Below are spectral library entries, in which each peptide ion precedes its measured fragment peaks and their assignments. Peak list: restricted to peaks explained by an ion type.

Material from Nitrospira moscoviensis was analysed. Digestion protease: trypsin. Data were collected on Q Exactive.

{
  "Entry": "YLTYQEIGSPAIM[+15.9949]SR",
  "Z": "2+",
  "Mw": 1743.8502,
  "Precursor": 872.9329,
  "data": {"136.076": [100, "immonium Y"], "169.097": [8, "int. PA"], "175.119": [23, "y1"], "215.140": [31, "int. LT"], "237.123": [26, "int. TY-CO"], "243.134": [31, "int. EI"], "249.160": [52, "a2"], "258.109": [18, "int. QE"], "262.152": [9, "y2"], "265.119": [14, "int. TY"], "277.156": [42, "b2"], "292.130": [20, "int. YQ"], "360.192": [32, "b3-H2O"], "378.203": [23, "b3"], "393.178": [14, "int. TYQ"], "421.174": [14, "int. YQE"], "626.368": [28, "y6-CH4SO"], "690.364": [27, "y6"], "713.400": [15, "y7-CH4SO"], "770.418": [64, "y8-CH4SO"], "834.416": [57, "y8"], "883.502": [37, "y9-CH4SO"], "947.502": [20, "y9"], "1012.546": [28, "y10-CH4SO"], "1076.541": [19, "y10"], "1140.600": [18, "y11-CH4SO"], "1204.599": [13, "y11"], "1303.661": [14, "y12-CH4SO"], "1404.714": [8, "y13-CH4SO"]}
}
Probability correct: 99%